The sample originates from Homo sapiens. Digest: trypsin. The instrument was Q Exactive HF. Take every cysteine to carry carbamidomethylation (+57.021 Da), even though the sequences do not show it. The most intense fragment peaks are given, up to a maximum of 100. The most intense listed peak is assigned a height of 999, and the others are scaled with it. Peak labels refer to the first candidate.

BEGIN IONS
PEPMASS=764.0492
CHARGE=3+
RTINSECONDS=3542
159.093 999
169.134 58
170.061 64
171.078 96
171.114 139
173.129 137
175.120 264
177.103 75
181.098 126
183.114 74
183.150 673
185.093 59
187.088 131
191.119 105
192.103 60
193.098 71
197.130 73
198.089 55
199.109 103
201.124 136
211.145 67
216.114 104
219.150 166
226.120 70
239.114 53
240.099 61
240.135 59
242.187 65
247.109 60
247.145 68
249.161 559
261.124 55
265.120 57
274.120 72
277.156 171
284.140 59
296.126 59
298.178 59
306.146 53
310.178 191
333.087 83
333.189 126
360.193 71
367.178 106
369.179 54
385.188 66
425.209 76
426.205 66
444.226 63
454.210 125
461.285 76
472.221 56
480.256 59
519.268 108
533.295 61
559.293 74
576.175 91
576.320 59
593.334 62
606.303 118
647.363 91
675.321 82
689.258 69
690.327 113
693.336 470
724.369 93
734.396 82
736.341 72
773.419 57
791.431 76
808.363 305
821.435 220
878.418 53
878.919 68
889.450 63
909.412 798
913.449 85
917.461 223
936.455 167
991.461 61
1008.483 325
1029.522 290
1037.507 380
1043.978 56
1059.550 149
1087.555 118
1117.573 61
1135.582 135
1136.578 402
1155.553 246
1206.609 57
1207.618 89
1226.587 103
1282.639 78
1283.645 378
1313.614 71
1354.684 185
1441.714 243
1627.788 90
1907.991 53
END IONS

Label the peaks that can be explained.
461.285 y(4), 647.363 y(5), 734.396 y(6), 821.435 y(7), 1037.507 y(9), 1136.578 y(10), 1283.645 y(11), 1441.714 y(13), 1627.788 y(14), 913.449 y(16) 2+, 277.156 b(2), 936.455 b(8), 1354.684 b(12), 360.193 b(3)-H2O, 249.161 a(2), 306.146 internal SAF, 367.178 internal PTW-H2O, 385.188 internal PTW, 472.221 internal SPTW, 690.327 internal PTWSAF, 159.093 immonium W

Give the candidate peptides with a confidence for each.
IYTSPTWSAFVTDSSWSARK
Conf.: high

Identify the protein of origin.
Galectin-3-binding protein (LGALS3BP, Q08380), residues 408 to 427.